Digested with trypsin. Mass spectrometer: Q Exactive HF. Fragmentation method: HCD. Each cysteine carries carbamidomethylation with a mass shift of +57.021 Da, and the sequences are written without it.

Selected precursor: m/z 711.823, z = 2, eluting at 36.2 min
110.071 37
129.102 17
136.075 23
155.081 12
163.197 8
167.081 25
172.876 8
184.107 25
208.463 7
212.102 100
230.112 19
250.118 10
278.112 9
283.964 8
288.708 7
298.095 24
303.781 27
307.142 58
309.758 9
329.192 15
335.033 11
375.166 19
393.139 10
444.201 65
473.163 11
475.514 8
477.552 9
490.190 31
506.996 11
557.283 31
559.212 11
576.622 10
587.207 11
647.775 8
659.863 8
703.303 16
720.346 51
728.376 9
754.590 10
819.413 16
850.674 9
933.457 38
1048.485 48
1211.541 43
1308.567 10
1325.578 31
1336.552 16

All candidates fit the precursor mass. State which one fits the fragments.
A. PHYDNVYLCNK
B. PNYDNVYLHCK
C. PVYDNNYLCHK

B, namely PNYDNVYLHCK.

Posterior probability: 0.99
Explained peaks: 212.102 (b2) | 444.201 (y3) | 307.142 (y2) | 720.346 (y5) | 1048.485 (y8) | 1211.541 (y9) | 933.457 (y7) | 110.071 (H immonium) | 557.283 (y4) | 490.190 (b4) | 1325.578 (y10) | 184.107 (a2) | 298.095 (internal-HC) | 136.075 (Y immonium) | 375.166 (b3) | 129.102 (y1-H2O) | 703.303 (b6) | 819.413 (y6) | 473.163 (b4-NH3) | 587.207 (b5-NH3) | 393.139 (internal-NYD) | 250.118 (internal-NY-CO) | 1308.567 (y10-NH3) | 278.112 (internal-NY)